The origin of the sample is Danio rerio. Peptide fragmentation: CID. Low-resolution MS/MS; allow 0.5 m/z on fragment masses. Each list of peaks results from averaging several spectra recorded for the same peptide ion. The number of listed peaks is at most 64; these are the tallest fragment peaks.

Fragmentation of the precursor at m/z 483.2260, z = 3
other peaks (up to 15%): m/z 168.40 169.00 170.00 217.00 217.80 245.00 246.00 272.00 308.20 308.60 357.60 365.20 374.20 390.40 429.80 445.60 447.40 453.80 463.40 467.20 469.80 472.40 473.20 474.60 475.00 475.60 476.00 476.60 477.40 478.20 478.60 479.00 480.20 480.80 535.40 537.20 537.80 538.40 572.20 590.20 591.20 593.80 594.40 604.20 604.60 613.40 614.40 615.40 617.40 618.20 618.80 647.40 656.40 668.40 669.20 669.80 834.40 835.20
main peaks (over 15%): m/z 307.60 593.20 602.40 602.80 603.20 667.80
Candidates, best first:
#1 IMEDTEDWRPR	0.99
Mods: none
Bond coverage: 7 of 10
Peak labels: 614.40 -> y4; 307.60 -> y4++; 365.20 -> y5++; 480.20 -> y7++; 537.80 -> y8++; 602.40 -> y9++; 667.80 -> y10++; 245.00 -> b2; 590.20 -> b5; 834.40 -> b7; 593.20 -> y9-H2O++; 217.00 -> a2; 477.40 -> precursor-H2O+++; 591.20 -> b5 isotope; 615.40 -> y4 isotope